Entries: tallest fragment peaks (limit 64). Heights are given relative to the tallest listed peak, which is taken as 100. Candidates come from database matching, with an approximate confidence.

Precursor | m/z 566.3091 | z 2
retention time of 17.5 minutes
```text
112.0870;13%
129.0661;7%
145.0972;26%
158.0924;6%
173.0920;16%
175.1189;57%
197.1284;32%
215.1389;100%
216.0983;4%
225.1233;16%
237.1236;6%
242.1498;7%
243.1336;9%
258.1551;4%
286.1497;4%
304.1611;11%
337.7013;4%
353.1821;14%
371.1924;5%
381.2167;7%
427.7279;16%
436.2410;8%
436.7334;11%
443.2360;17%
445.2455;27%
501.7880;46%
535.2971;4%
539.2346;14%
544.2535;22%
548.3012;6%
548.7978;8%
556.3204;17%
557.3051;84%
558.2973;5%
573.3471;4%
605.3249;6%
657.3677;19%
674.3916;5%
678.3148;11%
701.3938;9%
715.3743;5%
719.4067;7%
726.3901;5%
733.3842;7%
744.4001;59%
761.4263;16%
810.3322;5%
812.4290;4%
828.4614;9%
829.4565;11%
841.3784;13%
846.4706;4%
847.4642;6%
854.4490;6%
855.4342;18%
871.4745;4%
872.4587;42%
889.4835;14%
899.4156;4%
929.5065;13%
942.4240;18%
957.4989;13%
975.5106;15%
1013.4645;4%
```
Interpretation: EIQSTLRER (prob. 99%)
Chemical formula: C46H82N16O17 | Theoretical neutral mass: 1130.6044 Da | Matched intensity: 67%
Peak annotations:
  215.1389 a2
  557.3051 precursor-H2O^2+
  744.4001 y6-NH3
  175.1189 y1
  501.7880 y8^2+
  872.4587 y7-NH3
  445.2455 y7^2+
  657.3677 y5-NH3
  443.2360 y3-NH3
  556.3204 y4-NH3
  225.1233 b2-H2O
  761.4263 y6
  353.1821 b3-H2O
  889.4835 y7
  929.5065 a8
  112.0870 imm R-NH3
  957.4989 b8
  304.1611 y2
  436.7334 y7-NH3^2+
  243.1336 b2
  828.4614 b7
  436.2410 y7-H2O^2+
  242.1498 int. IQ
  381.2167 y6^2+
  158.0924 y1-NH3
  674.3916 y5
  371.1924 b3
  871.4745 y7-H2O
  286.1497 y2-H2O
  216.0983 int. QS
  337.7013 y5^2+
  573.3471 y4

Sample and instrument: Recorded for this sample: run type: standard. MS2 fragmentation method: HCD. The sample consists of synthetic peptides.